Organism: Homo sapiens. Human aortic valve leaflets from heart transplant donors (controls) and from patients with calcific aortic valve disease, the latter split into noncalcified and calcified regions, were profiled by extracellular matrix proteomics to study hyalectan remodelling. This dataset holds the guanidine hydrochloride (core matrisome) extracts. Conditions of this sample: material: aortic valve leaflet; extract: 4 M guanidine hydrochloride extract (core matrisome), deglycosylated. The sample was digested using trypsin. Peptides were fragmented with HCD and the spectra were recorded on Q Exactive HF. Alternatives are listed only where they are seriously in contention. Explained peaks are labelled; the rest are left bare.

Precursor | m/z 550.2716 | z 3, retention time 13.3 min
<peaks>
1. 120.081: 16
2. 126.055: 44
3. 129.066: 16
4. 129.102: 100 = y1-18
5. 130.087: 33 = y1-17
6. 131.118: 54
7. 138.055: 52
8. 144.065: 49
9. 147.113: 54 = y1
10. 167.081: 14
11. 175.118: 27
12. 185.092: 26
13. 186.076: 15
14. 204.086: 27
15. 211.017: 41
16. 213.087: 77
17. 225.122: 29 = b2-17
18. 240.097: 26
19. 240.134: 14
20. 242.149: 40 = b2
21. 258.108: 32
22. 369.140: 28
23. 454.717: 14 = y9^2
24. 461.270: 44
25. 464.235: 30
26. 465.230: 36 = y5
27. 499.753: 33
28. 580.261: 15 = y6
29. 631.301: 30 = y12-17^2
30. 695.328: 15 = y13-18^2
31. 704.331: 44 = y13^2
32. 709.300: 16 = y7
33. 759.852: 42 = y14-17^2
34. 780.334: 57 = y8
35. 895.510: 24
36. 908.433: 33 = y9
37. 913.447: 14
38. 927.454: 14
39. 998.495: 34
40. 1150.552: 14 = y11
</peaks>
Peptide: LQEQLEKAEDGSSSK
Probability correct: 0.99
Modified residues: none; Molecular formula: C67H113N19O29; Precursor mass error: -1.3 ppm; Cleavages seen: 8 of 14; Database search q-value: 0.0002; Residues the ladder does not order: L1-Q2, E3-Q4, L5-E6, G11-S14